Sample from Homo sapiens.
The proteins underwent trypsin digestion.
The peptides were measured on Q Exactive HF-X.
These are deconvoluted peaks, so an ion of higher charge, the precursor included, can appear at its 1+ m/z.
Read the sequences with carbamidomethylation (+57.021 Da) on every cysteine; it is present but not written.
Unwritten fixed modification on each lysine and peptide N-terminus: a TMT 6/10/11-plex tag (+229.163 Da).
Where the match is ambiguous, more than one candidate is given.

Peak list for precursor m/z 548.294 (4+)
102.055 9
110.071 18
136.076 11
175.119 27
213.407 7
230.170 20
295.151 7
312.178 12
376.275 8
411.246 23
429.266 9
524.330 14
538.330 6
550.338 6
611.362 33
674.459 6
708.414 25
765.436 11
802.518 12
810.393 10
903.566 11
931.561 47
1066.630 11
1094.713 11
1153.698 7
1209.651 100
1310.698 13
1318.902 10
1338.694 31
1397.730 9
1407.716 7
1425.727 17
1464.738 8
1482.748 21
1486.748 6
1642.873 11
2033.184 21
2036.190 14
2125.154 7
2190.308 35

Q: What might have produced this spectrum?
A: SKQEYDESGPSIVHR
Probability: 0.99

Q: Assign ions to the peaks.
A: 1209.65 b6, 931.56 b4, 611.36 y5, 1338.69 b7, 175.12 y1, 708.41 y6, 411.25 y3, 1482.75 b9, 230.17 intact tag, 110.07 immonium H, 1425.73 b8, 524.33 y4, 1310.70 a7, 312.18 y2, 802.52 b3, 903.57 a4, 765.44 y7, 136.08 immonium Y, 102.06 immonium E, 1397.73 a8, 1464.74 b9-H2O, 295.15 y2-NH3, 1407.72 b8-H2O, 674.46 b2

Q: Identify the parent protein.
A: Actin, cytoplasmic 2 (ACTG1, P63261), residues 358 to 372 (not unique: other genes encoding it, 6).

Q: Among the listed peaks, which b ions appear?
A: b2, b3, b4, b6, b7, b8 and b9.

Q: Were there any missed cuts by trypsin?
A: The peptide has 1, after K2.

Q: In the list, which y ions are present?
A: y1, y2, y3, y4, y5, y6 and y7.